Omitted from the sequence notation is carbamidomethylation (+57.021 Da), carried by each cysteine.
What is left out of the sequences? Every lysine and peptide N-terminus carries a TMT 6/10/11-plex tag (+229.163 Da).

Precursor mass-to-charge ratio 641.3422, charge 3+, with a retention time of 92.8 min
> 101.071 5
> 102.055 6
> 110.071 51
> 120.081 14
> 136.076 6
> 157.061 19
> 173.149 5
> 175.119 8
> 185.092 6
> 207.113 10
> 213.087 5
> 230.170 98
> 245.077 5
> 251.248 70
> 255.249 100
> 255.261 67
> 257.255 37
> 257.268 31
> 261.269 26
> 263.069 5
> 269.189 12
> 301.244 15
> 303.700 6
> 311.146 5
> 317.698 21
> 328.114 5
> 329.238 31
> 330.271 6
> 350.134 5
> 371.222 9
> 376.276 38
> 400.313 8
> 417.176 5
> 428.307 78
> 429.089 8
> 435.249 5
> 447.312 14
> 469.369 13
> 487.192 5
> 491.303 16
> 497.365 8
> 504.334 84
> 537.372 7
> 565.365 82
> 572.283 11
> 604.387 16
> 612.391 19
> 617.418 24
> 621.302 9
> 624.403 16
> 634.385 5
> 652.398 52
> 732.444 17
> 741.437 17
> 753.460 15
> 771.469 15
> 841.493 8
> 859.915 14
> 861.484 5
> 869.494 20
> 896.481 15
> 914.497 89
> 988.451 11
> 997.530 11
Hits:
* VVHSFDM(ox)EDIGAK, probability 0.99
Modified residues: oxidation on M7 | Elemental formula: C79[13C]8H138N18[15N]2O26S | Bond coverage: 11 of 12 | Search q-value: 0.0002 | From protein: Zgc:110843 (A0A3Q2DCZ6) | Position in protein: 58-70 | Species: Cyprinodon variegatus | Order not fixed by the main ion series: F5-D6
Assignments: y1 (376.276), y2 (447.312), y3 (504.334), y4 (617.418), y5 (732.444), y6 (861.484), b1 (329.238), b2 (428.307), b3 (565.365), b4 (652.398), b6 (914.497), b4-H2O (634.385), b4-H2O++ (317.698), b6-H2O (896.481), b7-CH4SO (997.530), a1 (301.244), a2 (400.313), a3 (537.372), a4 (624.403), internal-ED (245.077), internal-DM(ox) (263.069), internal-SFD (350.134), internal-HSFD (487.192), imm E (102.055), imm H (110.071), imm F (120.081), whole tag (230.170)

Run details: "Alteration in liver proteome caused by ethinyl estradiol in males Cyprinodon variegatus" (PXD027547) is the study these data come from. The sample material stems from Cyprinodon variegatus. The sample: run type: fraction series; material: liver; sex: male; TMT mix: 5 ethinyl estradiol 100 ng/L pools and 5 solvent control (DMSO) pools; time: 7 days exposure. Digested with trypsin. Tandem mass spectra were obtained on LTQ Orbitrap Elite.